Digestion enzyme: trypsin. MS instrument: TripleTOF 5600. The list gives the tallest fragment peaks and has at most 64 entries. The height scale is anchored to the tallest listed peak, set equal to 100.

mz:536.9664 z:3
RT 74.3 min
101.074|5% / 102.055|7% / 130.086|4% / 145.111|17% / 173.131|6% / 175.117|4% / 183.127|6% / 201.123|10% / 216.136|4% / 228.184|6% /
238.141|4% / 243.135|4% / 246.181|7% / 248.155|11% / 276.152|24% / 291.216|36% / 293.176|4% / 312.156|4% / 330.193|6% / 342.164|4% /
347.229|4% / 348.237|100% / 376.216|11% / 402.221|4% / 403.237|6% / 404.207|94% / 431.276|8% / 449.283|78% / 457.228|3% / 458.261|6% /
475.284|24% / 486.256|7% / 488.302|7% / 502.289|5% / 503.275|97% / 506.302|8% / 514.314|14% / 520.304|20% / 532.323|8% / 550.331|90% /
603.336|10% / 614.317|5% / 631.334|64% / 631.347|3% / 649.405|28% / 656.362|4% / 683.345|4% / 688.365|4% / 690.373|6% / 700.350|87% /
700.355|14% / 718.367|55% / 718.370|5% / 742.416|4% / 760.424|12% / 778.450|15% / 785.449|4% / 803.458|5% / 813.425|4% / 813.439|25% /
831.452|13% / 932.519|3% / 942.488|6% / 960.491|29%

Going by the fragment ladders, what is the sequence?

The precursor has m/z 536.9664 and charge 3+, which gives a neutral mass of 1607.877 Da.

y series read C-terminus first; origin at water plus a proton (19.018):
y1 291.216: +272.198 = K(+144.10)
y2 348.237: +57.021 = G
y3 449.283: +101.046 = T
y4 550.331: +101.048 = T
y5 649.405: +99.074 = V
y6 778.450: +129.045 = E
Between the last y ion and the whole peptide (MH+): 830.43 = an unread stretch

b series, read from the N-terminus, beginning at a proton (1.007):
b1 276.152: +275.145 = M with the terminal +144.10
b2 404.207: +128.055 = Q
b3 503.275: +99.068 = V
b4 631.334: +128.059 = Q
b5 718.367: +87.033 = S
b6 831.452: +113.085 = L/I
b7 960.491: +129.039 = E

Calculated mass 1607.880 Da; matched peptide (itraq4)-MQVQSLEVTTGK(itraq4). These steps cannot tell L from I.

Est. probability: 0.99
Identified fragments: [(291.22, "y1"), (348.24, "y2"), (449.28, "y3"), (550.33, "y4"), (649.41, "y5"), (778.45, "y6"), (603.34, "y10 2+"), (276.15, "b1"), (404.21, "b2"), (503.28, "b3"), (631.33, "b4"), (718.37, "b5"), (831.45, "b6"), (960.49, "b7"), (431.28, "y3-H2O"), (532.32, "y4-H2O"), (760.42, "y6-H2O"), (486.26, "b3-NH3"), (614.32, "b4-NH3"), (700.36, "b5-H2O"), (813.44, "b6-H2O"), (942.49, "b7-H2O"), (248.16, "a1"), (376.22, "a2"), (475.28, "a3"), (690.37, "a5"), (803.46, "a6"), (201.12, "internal SL"), (243.14, "internal LE"), (102.06, "E immonium"), (145.11, "cleaved tag")]